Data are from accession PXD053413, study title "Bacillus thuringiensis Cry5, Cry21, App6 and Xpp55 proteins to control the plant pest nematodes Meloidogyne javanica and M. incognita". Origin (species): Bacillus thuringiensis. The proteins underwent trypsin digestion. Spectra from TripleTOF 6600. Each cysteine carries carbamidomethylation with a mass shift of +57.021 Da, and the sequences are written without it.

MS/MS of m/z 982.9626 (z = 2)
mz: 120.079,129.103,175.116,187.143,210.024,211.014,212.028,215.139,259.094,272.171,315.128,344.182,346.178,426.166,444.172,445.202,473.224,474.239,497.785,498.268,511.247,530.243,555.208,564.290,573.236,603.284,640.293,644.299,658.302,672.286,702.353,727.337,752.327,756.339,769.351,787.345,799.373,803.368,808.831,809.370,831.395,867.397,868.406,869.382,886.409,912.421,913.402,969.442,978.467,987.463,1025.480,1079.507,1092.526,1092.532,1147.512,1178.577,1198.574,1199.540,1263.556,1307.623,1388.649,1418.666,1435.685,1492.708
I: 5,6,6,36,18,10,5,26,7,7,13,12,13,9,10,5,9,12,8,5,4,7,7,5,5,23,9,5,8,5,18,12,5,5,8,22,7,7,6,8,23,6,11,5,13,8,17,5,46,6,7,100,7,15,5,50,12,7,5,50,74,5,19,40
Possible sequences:
* TLEEGQEVTFEVEQGNR | confident, 99%
Elemental formula: C82H129N23O33
Share of listed intensity explained: 66%
Bond coverage: 14 of 16
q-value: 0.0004
Organism: Bacillus thuringiensis
Residues whose order the peaks leave open: T1-L2, G15-N16
Peak labels:
ion	m/z
immonium F	120.079
y1	175.116
a2	187.143
b2	215.139
internal EE	259.094
internal EGQ	315.128
b3	344.182
y3	346.178
internal EEGQ	444.172
b4	473.224
y4	474.239
b5	530.243
y5	603.284
b6-H2O	640.293
b6	658.302
y6	702.353
b7	787.345
y7	831.395
y15-NH3^2	867.397
b8-H2O	868.406
b8-NH3	869.382
b8	886.409
b9-H2O	969.442
y8	978.467
b9	987.463
y9	1079.507
y10	1178.577
b11	1263.556
y11	1307.623
y12-NH3	1418.666
y12	1435.685
y13	1492.708